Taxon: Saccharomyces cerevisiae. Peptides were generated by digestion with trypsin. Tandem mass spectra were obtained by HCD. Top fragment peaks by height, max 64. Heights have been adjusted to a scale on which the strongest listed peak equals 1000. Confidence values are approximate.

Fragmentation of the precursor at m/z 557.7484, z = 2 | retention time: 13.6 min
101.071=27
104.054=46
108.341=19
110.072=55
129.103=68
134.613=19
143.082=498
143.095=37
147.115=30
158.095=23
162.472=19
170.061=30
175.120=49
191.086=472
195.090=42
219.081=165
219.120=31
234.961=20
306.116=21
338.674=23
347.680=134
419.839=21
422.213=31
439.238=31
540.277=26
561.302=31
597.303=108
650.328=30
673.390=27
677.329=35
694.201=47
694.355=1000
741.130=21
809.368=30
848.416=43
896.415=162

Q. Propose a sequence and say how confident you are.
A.
1. SMSDPGTTYR 99%

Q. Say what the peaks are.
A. 175.120 -> y1 | 439.238 -> y3 | 540.277 -> y4 | 597.303 -> y5 | 694.355 -> y6 | 347.680 -> y6^2+ | 896.415 -> y8 | 219.081 -> b2 | 306.116 -> b3 | 158.095 -> y1-NH3 | 677.329 -> y6-NH3 | 338.674 -> y6-H2O^2+ | 191.086 -> a2 | 104.054 -> imm M

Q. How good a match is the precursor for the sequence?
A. Computed m/z 557.7453, giving +5.5 ppm error.